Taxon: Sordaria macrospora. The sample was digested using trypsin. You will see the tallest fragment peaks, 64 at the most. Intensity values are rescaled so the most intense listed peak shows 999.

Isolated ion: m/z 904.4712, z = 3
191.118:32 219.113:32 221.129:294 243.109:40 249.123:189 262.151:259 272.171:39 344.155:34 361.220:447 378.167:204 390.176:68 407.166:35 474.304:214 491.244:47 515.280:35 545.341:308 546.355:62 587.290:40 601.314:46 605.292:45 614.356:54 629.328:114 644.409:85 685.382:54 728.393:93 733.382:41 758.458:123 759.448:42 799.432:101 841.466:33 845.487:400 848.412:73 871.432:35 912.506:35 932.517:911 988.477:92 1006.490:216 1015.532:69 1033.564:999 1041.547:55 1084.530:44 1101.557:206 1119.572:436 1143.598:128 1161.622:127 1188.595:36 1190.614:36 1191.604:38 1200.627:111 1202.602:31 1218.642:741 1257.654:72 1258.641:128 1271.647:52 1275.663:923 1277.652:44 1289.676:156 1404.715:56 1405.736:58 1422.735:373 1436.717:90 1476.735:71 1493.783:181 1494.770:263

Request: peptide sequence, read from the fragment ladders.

For the precursor at m/z 904.4712 in charge state 3+, the neutral mass is 2710.392 Da.

The y series is read from the C-terminus and starts from water plus a proton (19.018):
y2 262.151: +243.133 = a gap, perhaps D + K, or R + S
y3 361.220: +99.069 = V
y4 474.304: +113.084 = L/I
y5 545.341: +71.037 = A
y6 644.409: +99.068 = V
y7 758.458: +114.049 = N
y8 845.487: +87.029 = S
y9 932.517: +87.030 = S
y10 1033.564: +101.047 = T
y11 1161.622: +128.058 = Q
y(n) 1275.663: +114.041 = perhaps N, or G + G
y(n) 1422.735: +147.072 = F
From the end of the y ladder to the whole peptide (MH+): 1288.66 = a stretch of undetermined residues

Series: b; read from: N-terminus; start: a proton (1.007):
b2 249.123: +248.116 = a gap, perhaps F + T
b3 378.167: +129.044 = E
b4 491.244: +113.077 = L/I
b5 605.292: +114.048 = N
b6 733.382: +128.090 = K
b7 848.412: +115.030 = D
b9 1006.490: +158.078 = a gap, perhaps A + S, or G + T
b10 1119.572: +113.082 = L/I
b11 1218.642: +99.070 = V
b12 1289.676: +71.034 = A

That gives [248.116 Da]ELNKD[158.078 Da]LVAF[114.041 Da]QTSSNVALV[243.133 Da]; these steps do not settle the rest. Leu and Ile weigh the same, so both are written L.

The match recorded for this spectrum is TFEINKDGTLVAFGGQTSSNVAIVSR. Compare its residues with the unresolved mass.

- TF: calculated 248.116, observed 248.116
- GT: calculated 158.069, observed 158.078
- GG: calculated 114.043, observed 114.041
- SR: calculated 243.133, observed 243.133
Total: 2710.393 Da calculated, 2710.392 Da from the precursor.

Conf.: 99%
What each peak is: y_2 262.151; y_3 361.220; y_4 474.304; y_5 545.341; y_6 644.409; y_7 758.458; y_8 845.487; y_9 932.517; y_10 1033.564; y_11 1161.622; y_13 1275.663; y_14 1422.735; b_2 249.123; b_3 378.167; b_4 491.244; b_5 605.292; b_6 733.382; b_7 848.412; b_9 1006.490; b_10 1119.572; b_11 1218.642; b_12 1289.676; y_13-H2O 1257.654; y_13-NH3 1258.641; y_13-H2O^2+ 629.328; y_14-H2O 1404.715; b_5-H2O 587.290; b_9-H2O 988.477; b_10-H2O 1101.557; b_11-H2O 1200.627; b_11-NH3^2+ 601.314; b_14-NH3 1476.735; a_2 221.129; internal AF-CO 191.118; internal AF 219.113; internal GGQ 243.109; internal GGQT 344.155; internal FGGQ 390.176